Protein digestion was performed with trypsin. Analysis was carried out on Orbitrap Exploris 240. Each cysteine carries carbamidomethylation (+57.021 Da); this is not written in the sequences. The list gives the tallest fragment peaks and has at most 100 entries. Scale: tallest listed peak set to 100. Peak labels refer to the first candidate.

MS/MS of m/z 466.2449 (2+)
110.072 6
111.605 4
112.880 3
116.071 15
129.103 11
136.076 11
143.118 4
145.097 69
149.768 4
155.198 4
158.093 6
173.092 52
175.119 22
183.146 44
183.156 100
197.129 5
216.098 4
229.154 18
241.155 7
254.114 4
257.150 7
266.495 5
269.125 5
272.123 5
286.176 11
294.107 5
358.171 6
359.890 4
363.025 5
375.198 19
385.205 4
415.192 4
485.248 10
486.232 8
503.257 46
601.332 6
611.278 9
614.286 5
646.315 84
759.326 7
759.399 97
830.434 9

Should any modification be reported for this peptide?
Yes, it carries methylation on E4.

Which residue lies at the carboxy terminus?
The residue is arginine (R).

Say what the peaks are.
145.097 a2 | 158.093 y1-NH3 | 173.092 b2 | 175.119 y1 | 229.154 internal LE[Methyl]-CO | 254.114 internal E[Methyl]Q-H2O | 257.150 internal LE[Methyl] | 272.123 internal E[Methyl]Q | 286.176 b3 | 358.171 y3-NH3 | 375.198 y3 | 385.205 internal LE[Methyl]Q | 485.248 y4-H2O | 486.232 y4-NH3 | 503.257 y4 | 646.315 y5 | 759.399 y6 | 830.434 y7

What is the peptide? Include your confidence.
TALE[Methyl]QAER
Est. probability: 90%